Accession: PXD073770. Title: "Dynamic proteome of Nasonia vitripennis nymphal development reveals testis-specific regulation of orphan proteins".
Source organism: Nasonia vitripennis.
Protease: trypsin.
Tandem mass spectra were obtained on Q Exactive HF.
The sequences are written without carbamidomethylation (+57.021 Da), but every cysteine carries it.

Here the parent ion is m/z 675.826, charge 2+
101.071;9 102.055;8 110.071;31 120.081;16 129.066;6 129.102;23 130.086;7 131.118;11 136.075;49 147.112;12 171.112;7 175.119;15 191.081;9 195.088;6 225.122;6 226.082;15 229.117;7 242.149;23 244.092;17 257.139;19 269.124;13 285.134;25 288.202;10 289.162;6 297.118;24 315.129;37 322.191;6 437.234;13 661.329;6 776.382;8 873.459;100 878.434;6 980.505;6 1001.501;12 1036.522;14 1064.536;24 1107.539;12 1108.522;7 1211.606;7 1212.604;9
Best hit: ENAYPTCILGGR, good
Calculated monoisotopic mass: 1349.6398 Da | Intensity explained: 48% | Backbone bonds with an ion: 5 of 11 | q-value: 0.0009 | Protein match: Phosphoglucomutase-2 (100117450, A0A7M7LLI5) | Taxon: Nasonia vitripennis | Precursor neutral mass: 1349.637 Da
Marked peaks:
101.071;9[?] 102.055;8[a1] 110.071;31[?] 120.081;16[?] 129.066;6[?] 129.102;23[?] 130.086;7[?] 131.118;11[?] 136.075;49[Y immonium] 147.112;12[?] 171.112;7[int(LG)] 175.119;15[y1] 191.081;9[?] 195.088;6[?] 225.122;6[?] 226.082;15[b2-H2O] 229.117;7[?] 242.149;23[?] 244.092;17[b2] 257.139;19[?] 269.124;13[?] 285.134;25[?] 288.202;10[?] 289.162;6[y3] 297.118;24[b3-H2O] 315.129;37[b3] 322.191;6[?] 437.234;13[y8^2] 661.329;6[?] 776.382;8[?] 873.459;100[y8] 878.434;6[?] 980.505;6[?] 1001.501;12[?] 1036.522;14[y9] 1064.536;24[?] 1107.539;12[?] 1108.522;7[?] 1211.606;7[?] 1212.604;9[?]